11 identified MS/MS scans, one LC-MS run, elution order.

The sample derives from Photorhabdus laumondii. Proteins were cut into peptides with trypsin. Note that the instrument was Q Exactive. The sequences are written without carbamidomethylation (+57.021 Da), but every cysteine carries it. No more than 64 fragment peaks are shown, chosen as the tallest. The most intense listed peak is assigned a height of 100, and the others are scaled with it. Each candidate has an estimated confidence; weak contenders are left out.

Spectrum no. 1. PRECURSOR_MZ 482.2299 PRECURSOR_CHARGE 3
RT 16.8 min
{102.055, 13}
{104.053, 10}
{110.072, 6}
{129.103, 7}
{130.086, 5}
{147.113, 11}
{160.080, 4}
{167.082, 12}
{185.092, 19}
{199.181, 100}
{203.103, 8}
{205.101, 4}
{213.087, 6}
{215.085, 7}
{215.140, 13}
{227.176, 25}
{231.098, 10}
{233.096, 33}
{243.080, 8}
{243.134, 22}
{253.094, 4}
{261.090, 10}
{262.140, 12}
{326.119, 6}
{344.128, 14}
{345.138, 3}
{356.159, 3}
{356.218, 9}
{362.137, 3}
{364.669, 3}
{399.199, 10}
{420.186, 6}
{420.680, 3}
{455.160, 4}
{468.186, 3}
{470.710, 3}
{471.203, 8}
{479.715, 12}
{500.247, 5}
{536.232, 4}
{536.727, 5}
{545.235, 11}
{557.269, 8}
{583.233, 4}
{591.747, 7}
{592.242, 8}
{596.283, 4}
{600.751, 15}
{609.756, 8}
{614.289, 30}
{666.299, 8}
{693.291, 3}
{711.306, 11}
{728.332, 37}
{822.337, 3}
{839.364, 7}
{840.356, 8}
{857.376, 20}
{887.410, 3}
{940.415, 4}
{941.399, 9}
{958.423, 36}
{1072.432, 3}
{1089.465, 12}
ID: IIEMTENGGTHDK
Reliability: secure
Alternative assignments: none close
Ion assignments: 102.06 E immonium; 104.05 M immonium; 110.07 H immonium; 129.10 y1-H2O; 130.09 y1-NH3; 147.11 y1; 199.18 a2; 203.10 int(TE-CO); 205.10 int(MT-CO); 213.09 int(TE-H2O); 215.09 int(MT-H2O); 215.14 int(IE-CO); 227.18 b2; 231.10 int(TE); 233.10 int(MT); 243.08 int(EM-H2O); 243.13 int(IE); 253.09 int(HD); 261.09 int(EM); 262.14 y2; 344.13 int(EMT-H2O); 345.14 int(TEN); 356.16 y7-NH3²⁺; 356.22 b3; 362.14 int(EMT); 364.67 y7²⁺; 399.20 y3; 420.19 y8-H2O²⁺; 420.68 y8-NH3²⁺; 470.71 y9-H2O²⁺; 471.20 y9-NH3²⁺; 479.72 y9²⁺; 500.25 y4; 536.23 y10-H2O²⁺; 536.73 y10-NH3²⁺; 545.24 y10²⁺; 557.27 y5; 596.28 y6-H2O; 600.75 y11-H2O²⁺; 609.76 y11²⁺; 614.29 y6; 666.30 y12²⁺; 711.31 y7-NH3; 728.33 y7; 839.36 y8-H2O; 840.36 y8-NH3; 857.38 y8; 940.42 y9-H2O; 941.40 y9-NH3; 958.42 y9; 1072.43 y10-NH3; 1089.47 y10

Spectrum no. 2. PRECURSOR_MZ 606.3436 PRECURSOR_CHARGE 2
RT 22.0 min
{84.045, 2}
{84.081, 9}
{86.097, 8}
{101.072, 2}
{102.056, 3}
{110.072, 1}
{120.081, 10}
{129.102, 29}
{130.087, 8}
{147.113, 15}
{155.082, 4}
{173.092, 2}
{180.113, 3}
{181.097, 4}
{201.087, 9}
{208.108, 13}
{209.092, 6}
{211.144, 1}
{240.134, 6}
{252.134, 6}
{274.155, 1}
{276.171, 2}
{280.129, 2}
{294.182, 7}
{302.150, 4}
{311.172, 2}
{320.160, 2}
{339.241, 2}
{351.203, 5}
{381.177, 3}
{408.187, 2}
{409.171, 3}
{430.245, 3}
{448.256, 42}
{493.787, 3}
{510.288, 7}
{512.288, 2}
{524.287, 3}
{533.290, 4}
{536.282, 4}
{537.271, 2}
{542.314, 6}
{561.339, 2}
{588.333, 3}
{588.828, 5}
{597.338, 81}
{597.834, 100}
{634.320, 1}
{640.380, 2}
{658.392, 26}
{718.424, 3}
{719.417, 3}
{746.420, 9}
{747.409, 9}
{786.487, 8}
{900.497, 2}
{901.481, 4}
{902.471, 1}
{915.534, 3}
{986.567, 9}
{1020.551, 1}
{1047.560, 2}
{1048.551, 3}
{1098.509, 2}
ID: QPAEKPLPGFK
Reliability: secure
Alternative assignments: none close
Ion assignments: 84.05 E-H2O immonium; 84.08 K-NH3 immonium; 86.10 L/I immonium; 101.07 a1; 102.06 E immonium; 120.08 F immonium; 129.10 y1-H2O; 130.09 y1-NH3; 147.11 y1; 155.08 int(PG); 173.09 int(AE-CO); 201.09 int(AE); 208.11 b2-H2O; 209.09 b2-NH3; 211.14 int(PL); 276.17 y2-H2O; 280.13 b3-NH3; 294.18 y2; 302.15 int(PGF); 339.24 int(KPL); 351.20 y3; 408.19 b4-H2O; 409.17 b4-NH3; 430.25 y4-H2O; 448.26 y4; 493.79 y9²⁺; 512.29 int(PLPGF); 524.29 b10-H2O²⁺; 533.29 b10²⁺; 536.28 b5-H2O; 537.27 b5-NH3; 542.31 y10²⁺; 561.34 y5; 597.34 p-H2O²⁺; 597.83 p-NH3²⁺; 634.32 b6-NH3; 658.39 y6; 746.42 b7-H2O; 747.41 b7-NH3; 786.49 y7; 900.50 b9-H2O; 901.48 b9-NH3; 902.47 b9-NH3 iso1; 915.53 y8; 986.57 y9; 1047.56 b10-H2O; 1048.55 b10-NH3

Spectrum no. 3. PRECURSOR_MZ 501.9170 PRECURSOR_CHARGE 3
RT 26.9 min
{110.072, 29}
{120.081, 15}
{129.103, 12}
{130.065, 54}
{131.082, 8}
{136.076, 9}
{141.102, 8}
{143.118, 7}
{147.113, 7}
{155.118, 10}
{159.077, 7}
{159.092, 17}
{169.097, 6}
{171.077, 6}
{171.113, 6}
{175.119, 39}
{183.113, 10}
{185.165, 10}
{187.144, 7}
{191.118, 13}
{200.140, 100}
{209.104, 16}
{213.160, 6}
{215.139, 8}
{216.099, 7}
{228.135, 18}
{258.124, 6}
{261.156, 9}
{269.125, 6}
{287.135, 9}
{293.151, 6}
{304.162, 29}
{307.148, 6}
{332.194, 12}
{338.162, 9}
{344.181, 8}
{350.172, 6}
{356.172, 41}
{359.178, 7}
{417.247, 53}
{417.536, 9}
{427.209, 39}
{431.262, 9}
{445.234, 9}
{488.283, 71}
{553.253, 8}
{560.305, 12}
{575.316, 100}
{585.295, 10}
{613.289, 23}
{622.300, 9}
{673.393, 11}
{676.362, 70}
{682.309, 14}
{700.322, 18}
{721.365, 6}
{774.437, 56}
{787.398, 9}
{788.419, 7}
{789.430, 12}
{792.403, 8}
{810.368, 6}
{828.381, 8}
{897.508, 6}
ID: AFHAWSQTSAIER
Reliability: secure
Alternative assignments: none close
Ion assignments: 110.07 H immonium; 120.08 F immonium; 131.08 int(SA-CO); 159.08 int(SA); 159.09 W immonium; 175.12 y1; 191.12 a2; 209.10 int(HA); 216.10 int(SQ); 258.12 int(AW); 287.14 y2-NH3; 304.16 y2; 307.15 b5²⁺; 338.16 b3-H2O; 356.17 b3; 417.25 y3; 427.21 b4; 488.28 y4; 575.32 y5; 585.30 a5; 613.29 b5; 676.36 y6; 682.31 b6-H2O; 700.32 b6; 787.40 y7-NH3; 810.37 b7-H2O; 828.38 b7

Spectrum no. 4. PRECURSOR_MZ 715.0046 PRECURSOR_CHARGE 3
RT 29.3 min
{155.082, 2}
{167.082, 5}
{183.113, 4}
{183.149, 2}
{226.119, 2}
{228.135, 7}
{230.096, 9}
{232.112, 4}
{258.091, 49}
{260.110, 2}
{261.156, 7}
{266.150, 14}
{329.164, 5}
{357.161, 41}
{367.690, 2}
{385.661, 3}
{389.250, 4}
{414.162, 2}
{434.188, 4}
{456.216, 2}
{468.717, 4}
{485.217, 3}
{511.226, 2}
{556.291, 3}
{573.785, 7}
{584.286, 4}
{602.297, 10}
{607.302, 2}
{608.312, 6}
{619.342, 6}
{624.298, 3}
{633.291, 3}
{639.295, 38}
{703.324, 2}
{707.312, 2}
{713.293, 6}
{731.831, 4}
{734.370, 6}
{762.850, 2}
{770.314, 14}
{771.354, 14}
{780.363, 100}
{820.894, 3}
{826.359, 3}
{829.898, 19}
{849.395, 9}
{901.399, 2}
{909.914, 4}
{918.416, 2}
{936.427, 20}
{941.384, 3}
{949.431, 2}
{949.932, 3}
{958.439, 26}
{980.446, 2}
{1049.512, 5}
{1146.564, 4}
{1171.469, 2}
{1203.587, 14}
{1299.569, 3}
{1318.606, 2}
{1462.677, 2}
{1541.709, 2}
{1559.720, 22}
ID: AGVPCVPGSDGPLSDDTEKNK
Reliability: secure
Alternative assignments: none close
Ion assignments: 155.08 int(PG); 228.14 b3; 230.10 int(PC-CO); 232.11 int(CV-CO); 258.09 int(PC); 260.11 int(CV); 261.16 y2; 357.16 int(VPC); 367.69 y6²⁺; 389.25 y3; 414.16 int(PGSDG); 468.72 y8²⁺; 485.22 b5; 511.23 int(PCVPG); 556.29 a6; 573.79 y10²⁺; 584.29 b6; 602.30 y11²⁺; 619.34 y5; 639.30 y18³⁺; 703.32 y13²⁺; 731.83 y14²⁺; 734.37 y6; 771.35 y15-H2O²⁺; 780.36 y15²⁺; 820.89 y16-H2O²⁺; 829.90 y16²⁺; 849.40 y7; 901.40 y17-NH3²⁺; 909.91 y17²⁺; 918.42 y8-H2O; 936.43 y8; 949.43 y18-H2O²⁺; 949.93 y18-NH3²⁺; 958.44 y18²⁺; 1049.51 y9; 1146.56 y10; 1203.59 y11; 1318.61 y12; 1462.68 y14; 1541.71 y15-H2O; 1559.72 y15

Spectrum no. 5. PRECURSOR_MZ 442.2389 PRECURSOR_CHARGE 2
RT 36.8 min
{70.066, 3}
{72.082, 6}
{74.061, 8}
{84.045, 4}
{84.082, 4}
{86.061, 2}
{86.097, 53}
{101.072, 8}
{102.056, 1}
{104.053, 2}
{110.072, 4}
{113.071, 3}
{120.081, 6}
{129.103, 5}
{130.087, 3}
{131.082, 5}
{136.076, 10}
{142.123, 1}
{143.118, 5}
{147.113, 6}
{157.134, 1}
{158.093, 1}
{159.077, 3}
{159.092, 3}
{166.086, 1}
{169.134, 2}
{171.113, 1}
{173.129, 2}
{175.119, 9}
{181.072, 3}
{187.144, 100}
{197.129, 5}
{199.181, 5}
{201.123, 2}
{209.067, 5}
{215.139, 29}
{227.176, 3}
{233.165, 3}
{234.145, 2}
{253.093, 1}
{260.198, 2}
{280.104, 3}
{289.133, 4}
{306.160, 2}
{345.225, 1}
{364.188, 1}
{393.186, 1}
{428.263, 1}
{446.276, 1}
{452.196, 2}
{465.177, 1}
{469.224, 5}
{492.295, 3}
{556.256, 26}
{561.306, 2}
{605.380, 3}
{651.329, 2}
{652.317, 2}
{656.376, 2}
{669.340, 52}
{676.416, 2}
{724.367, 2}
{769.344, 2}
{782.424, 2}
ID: TLLSYMR
Reliability: secure
Alternative assignments: none close
Ion assignments: 74.06 a1; 86.10 L/I immonium; 104.05 M immonium; 136.08 Y immonium; 158.09 y1-NH3; 173.13 int(LS-CO); 175.12 y1; 187.14 a2; 197.13 b2-H2O; 199.18 int(LL-CO); 201.12 int(LS); 215.14 b2; 227.18 int(LL); 289.13 y2-NH3; 306.16 y2; 364.19 int(LSY); 452.20 y3-NH3; 469.22 y3; 556.26 y4; 651.33 y5-H2O; 652.32 y5-NH3; 669.34 y5; 782.42 y6

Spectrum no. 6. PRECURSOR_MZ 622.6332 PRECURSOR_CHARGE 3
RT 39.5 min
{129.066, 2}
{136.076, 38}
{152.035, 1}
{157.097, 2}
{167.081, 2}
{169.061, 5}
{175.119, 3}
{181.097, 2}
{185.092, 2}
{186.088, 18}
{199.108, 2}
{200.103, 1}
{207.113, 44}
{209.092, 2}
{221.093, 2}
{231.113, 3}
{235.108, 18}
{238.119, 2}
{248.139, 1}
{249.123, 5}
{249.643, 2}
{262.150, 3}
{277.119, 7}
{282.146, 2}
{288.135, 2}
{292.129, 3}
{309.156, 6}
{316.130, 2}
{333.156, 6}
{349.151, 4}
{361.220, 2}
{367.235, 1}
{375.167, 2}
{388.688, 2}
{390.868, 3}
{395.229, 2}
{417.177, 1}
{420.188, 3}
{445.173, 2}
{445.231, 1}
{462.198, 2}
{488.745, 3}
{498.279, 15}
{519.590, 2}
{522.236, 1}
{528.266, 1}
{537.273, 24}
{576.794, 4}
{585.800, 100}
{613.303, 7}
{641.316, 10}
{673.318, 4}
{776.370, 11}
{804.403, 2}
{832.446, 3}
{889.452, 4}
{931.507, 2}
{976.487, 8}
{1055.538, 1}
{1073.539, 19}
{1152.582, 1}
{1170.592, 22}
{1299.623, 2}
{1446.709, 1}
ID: AYGQFEPPSLYDHVSR
Reliability: secure
Alternative assignments: none close
Ion assignments: 136.08 Y immonium; 157.10 int(PS-CO); 167.08 int(PS-H2O); 175.12 y1; 185.09 int(PS); 186.09 int(GQ); 207.11 a2; 221.09 int(YG); 235.11 b2; 249.12 int(FE-CO); 249.64 y4²⁺; 262.15 y2; 277.12 int(FE); 282.15 int(PPS); 292.13 b3; 333.16 int(GQF); 349.15 int(YGQ); 361.22 y3; 388.69 y6²⁺; 395.23 int(PPSL); 420.19 b4; 445.23 y7²⁺; 462.20 int(GQFE); 488.75 y8²⁺; 498.28 y4; 528.27 y9-H2O²⁺; 537.27 y9²⁺; 576.79 y10-H2O²⁺; 585.80 y10²⁺; 613.30 y5; 641.32 y11-H2O²⁺; 673.32 int(PPSLYD); 776.37 y6; 889.45 y7; 976.49 y8; 1055.54 y9-H2O; 1073.54 y9; 1152.58 y10-H2O; 1170.59 y10; 1299.62 y11; 1446.71 y12

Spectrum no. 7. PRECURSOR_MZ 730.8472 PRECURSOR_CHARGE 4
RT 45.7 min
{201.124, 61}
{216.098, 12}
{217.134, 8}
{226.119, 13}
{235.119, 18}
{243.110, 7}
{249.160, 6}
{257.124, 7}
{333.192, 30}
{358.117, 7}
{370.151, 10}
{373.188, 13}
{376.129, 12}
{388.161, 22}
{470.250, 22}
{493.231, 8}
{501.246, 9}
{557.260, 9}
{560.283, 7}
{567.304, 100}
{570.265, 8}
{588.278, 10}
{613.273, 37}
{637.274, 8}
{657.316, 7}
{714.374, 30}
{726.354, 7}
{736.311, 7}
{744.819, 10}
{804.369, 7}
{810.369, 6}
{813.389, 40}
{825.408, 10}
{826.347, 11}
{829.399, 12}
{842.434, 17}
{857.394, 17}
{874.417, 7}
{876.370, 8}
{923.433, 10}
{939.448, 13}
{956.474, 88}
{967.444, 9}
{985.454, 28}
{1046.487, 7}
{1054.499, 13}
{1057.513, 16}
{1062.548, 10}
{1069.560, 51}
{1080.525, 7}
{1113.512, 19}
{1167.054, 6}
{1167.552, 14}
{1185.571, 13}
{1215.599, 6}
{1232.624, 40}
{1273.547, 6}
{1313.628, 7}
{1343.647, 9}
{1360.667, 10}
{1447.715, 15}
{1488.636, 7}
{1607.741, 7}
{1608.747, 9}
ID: TVYSHPQPFQQCSQYINQFPHWK
Reliability: secure
Alternative assignments: none close
Ion assignments: 201.12 b2; 216.10 int(SQ); 226.12 int(PQ); 235.12 int(HP); 243.11 int(NQ); 257.12 int(QQ); 333.19 y2; 358.12 int(QCS-H2O); 370.15 int(YSH-H2O); 373.19 int(QPF); 376.13 int(QCS); 388.16 int(YSH); 470.25 y3; 501.25 int(QPFQ); 560.28 a5; 567.30 y4; 570.27 b5-H2O; 588.28 b5; 657.32 b11²⁺; 714.37 y5; 726.35 int(PQPFQQ); 804.37 y12²⁺; 813.39 b7; 825.41 y6-NH3; 842.43 y6; 923.43 y14-H2O²⁺; 939.45 y7-NH3; 956.47 y7; 1054.50 y16²⁺; 1057.51 b9; 1069.56 y8; 1167.05 y18²⁺; 1167.55 b10-H2O; 1185.57 b10; 1215.60 y9-NH3; 1232.62 y9; 1313.63 b11; 1343.65 y10-NH3; 1447.72 y11; 1607.74 y12; 1608.75 y12 iso1

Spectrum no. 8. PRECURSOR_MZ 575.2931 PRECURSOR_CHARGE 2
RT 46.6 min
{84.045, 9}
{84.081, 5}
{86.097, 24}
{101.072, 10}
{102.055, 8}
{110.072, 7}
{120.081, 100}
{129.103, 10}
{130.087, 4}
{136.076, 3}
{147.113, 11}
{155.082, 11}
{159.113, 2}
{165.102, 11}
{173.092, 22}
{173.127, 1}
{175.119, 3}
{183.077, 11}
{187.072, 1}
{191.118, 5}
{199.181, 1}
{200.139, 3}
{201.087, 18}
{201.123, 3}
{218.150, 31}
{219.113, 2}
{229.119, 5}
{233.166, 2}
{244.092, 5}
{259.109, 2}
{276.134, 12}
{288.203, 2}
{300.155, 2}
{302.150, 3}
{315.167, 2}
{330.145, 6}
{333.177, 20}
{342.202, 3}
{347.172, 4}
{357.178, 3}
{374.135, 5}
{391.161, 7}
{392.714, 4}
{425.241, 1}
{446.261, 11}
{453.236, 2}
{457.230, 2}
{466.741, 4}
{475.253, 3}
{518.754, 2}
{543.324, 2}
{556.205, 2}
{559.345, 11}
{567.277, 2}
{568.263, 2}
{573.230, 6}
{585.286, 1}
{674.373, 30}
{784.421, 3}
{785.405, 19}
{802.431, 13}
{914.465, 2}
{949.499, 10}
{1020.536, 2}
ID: EAFQDLLDAK
Reliability: secure
Alternative assignments: none close
Ion assignments: 84.05 E-H2O immonium; 84.08 K-NH3 immonium; 86.10 L/I immonium; 101.07 Q immonium; 102.06 a1; 120.08 F immonium; 129.10 y1-H2O; 130.09 y1-NH3; 147.11 y1; 173.09 a2; 183.08 b2-H2O; 187.07 int(DA); 191.12 int(AF-CO); 200.14 y2-H2O; 201.09 b2; 201.12 y2-NH3; 218.15 y2; 219.11 int(AF); 229.12 int(DL); 244.09 int(QD); 276.13 int(FQ); 300.16 int(LDA); 315.17 y3-H2O; 330.15 b3-H2O; 333.18 y3; 342.20 int(DLL); 347.17 int(AFQ); 357.18 int(QDL); 391.16 int(FQD); 392.71 y7-H2O²⁺; 446.26 y4; 457.23 int(DLLD); 466.74 y8-NH3²⁺; 475.25 y8²⁺; 559.35 y5; 573.23 b5-H2O; 674.37 y6; 784.42 y7-H2O; 785.41 y7-NH3; 802.43 y7; 949.50 y8; 1020.54 y9

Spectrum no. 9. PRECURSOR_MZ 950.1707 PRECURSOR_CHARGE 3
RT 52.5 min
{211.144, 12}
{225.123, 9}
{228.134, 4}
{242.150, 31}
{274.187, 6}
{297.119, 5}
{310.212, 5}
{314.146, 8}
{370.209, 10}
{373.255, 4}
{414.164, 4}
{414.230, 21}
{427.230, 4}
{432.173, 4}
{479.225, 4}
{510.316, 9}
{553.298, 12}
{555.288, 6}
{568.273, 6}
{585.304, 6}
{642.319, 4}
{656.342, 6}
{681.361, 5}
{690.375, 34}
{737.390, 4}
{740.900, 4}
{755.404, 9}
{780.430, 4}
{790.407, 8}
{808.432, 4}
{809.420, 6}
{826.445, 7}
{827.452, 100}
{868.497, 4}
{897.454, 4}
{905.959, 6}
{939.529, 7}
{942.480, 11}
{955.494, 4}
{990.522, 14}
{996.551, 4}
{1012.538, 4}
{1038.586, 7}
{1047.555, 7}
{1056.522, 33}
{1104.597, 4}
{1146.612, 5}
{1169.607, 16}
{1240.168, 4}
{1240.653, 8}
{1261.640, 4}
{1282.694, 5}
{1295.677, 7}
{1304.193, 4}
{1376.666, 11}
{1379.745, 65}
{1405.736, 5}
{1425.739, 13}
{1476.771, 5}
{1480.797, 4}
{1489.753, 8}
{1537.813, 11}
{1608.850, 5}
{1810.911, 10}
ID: LQQGQSIALVSDAGTPLINDPGYHVVR
Reliability: secure
Alternative assignments: none close
Ion assignments: 211.14 int(PL); 225.12 b2-NH3; 228.13 int(IN); 242.15 b2; 274.19 y2; 314.15 int(QQG); 370.21 b3; 373.26 y3; 414.23 y7²⁺; 427.23 b4; 510.32 y4; 553.30 int(PLIND); 555.29 b5; 585.30 y10²⁺; 642.32 b6; 690.38 y12²⁺; 737.39 b7-H2O; 740.90 y13²⁺; 755.40 b7; 808.43 b8-H2O; 809.42 b8-NH3; 826.45 b8; 827.45 y7; 905.96 y17²⁺; 939.53 b9; 942.48 y8; 955.49 y18²⁺; 1038.59 b10; 1047.56 y20²⁺; 1056.52 y9; 1169.61 y10; 1240.65 b12; 1282.69 y11; 1295.68 y25-NH3²⁺; 1379.75 y12; 1480.80 y13; 1537.81 y14; 1608.85 y15; 1810.91 y17
Probable co-eluting peptide: AIVQLDDGVSISAGDTLAR [z=2] - 790.41 y8; 990.52 y10; 1146.61 y12; 1261.64 y13; 1376.67 y14; 1489.75 y15

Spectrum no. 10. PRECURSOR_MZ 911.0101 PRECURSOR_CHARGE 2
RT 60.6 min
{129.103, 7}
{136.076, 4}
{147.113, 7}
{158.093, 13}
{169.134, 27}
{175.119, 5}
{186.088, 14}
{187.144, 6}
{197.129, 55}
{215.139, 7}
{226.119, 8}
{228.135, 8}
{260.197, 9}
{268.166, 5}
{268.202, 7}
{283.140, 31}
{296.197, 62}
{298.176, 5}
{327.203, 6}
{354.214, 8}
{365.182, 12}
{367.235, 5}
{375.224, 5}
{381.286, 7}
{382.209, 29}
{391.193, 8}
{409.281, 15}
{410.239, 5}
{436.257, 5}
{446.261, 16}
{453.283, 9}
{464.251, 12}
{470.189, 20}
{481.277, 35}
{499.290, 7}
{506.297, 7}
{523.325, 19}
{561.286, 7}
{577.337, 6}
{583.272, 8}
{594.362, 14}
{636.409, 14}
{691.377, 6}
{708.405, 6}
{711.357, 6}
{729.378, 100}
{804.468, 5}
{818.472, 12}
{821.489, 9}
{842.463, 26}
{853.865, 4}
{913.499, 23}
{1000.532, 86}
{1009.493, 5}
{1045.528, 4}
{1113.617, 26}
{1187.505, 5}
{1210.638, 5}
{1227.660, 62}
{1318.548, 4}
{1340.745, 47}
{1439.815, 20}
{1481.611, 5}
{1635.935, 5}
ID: NAPVVINISALPADADLK
Reliability: secure
Alternative assignments: none close
Ion assignments: 129.10 y1-H2O; 147.11 y1; 158.09 a2; 169.13 int(PV-CO); 186.09 b2; 197.13 int(PV); 228.14 int(IN); 260.20 y2; 268.17 int(APV); 283.14 b3; 296.20 int(PVV); 327.20 int(VIN); 354.21 a4; 365.18 b4-NH3; 367.24 int(APVV); 375.22 y3; 382.21 b4; 409.28 int(PVVI); 446.26 y4; 453.28 a5; 464.25 b5-NH3; 470.19 int(PADAD); 481.28 b5; 523.33 int(PVVIN); 561.29 y5; 577.34 b6-NH3; 583.27 int(PADADL); 594.36 b6; 636.41 int(PVVINI); 691.38 b7-NH3; 708.41 b7; 729.38 y7; 804.47 b8-NH3; 818.47 y16²⁺; 821.49 b8; 842.46 y8; 913.50 y9; 1000.53 y10; 1113.62 y11; 1210.64 y12-NH3; 1227.66 y12; 1340.75 y13; 1439.82 y14; 1635.94 y16

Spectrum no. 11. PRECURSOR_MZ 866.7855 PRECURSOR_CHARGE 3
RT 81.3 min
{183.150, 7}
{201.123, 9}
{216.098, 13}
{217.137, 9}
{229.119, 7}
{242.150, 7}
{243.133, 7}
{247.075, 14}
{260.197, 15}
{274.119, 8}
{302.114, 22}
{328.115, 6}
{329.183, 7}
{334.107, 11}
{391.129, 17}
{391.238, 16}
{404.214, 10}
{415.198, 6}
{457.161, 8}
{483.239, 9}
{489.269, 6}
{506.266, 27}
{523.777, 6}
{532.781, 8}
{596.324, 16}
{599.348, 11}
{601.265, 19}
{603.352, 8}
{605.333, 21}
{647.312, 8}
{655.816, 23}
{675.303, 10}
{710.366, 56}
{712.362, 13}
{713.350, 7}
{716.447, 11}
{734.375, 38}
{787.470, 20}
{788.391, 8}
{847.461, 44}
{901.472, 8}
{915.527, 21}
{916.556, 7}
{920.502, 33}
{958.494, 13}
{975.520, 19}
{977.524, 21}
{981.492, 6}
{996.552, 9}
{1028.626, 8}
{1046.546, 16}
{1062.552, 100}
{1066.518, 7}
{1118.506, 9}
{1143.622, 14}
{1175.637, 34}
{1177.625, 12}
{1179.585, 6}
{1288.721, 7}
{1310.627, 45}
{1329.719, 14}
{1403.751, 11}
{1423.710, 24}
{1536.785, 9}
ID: MITHINPLGSMDLLSQLEVDMLK
Reliability: secure
Alternative assignments: none close
Ion assignments: 201.12 int(LS); 216.10 int(SQ); 217.14 a2; 229.12 int(DL); 242.15 int(QL); 243.13 int(LE); 247.08 int(MD); 260.20 y2; 329.18 int(LSQ); 334.11 int(SMD); 391.13 int(GSMD); 391.24 y3; 404.21 b7²⁺; 483.24 b4; 489.27 b9²⁺; 506.27 y4; 523.78 b10-H2O²⁺; 532.78 b10²⁺; 596.32 b5; 601.27 int(PLGSMD); 605.33 y5; 655.82 b12²⁺; 710.37 b6; 712.36 b13²⁺; 734.38 y6; 847.46 y7; 920.50 b8; 958.49 y8-NH3; 975.52 y8; 977.52 b9; 1046.55 b10-H2O; 1062.55 y9; 1175.64 y10; 1288.72 y11; 1310.63 b12; 1403.75 y12; 1423.71 b13; 1536.79 b14